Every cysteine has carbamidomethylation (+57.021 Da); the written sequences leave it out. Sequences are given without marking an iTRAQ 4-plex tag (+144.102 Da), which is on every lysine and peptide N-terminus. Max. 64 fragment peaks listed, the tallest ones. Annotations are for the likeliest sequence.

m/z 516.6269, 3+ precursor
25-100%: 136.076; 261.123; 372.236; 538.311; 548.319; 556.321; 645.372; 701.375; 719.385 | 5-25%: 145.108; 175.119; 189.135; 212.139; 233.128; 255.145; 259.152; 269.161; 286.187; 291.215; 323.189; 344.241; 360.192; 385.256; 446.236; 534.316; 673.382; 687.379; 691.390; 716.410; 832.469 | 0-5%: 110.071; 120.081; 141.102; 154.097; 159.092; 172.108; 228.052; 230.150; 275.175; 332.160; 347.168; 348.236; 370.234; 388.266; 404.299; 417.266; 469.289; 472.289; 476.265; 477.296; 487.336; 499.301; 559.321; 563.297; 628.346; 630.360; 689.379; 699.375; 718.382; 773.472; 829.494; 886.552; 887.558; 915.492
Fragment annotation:
145.108: tag ion
159.092: Imm-W
291.215: y1
446.236: b3
477.296: y2
534.316: y3
559.321: b4
630.360: b5
687.379: b6
915.492: b8
Best candidate: VSDLAGLDVGWK
Certainty: fairly confident
Mods: only the fixed ones
Formula: C65[13C]6H114N16[15N]2O20
Theoretical neutral mass: 1546.8599 Da
Backbone bonds with an ion: 8 of 11
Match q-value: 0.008
Species: Mus musculus
Precursor neutral mass: 1546.859 Da

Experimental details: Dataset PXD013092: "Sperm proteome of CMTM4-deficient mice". The sample originates from Mus musculus. Sample details: material: sperm; itraq mix: Cmtm4 knockout and wild type. The protease here was trypsin. The instrument used was Q Exactive.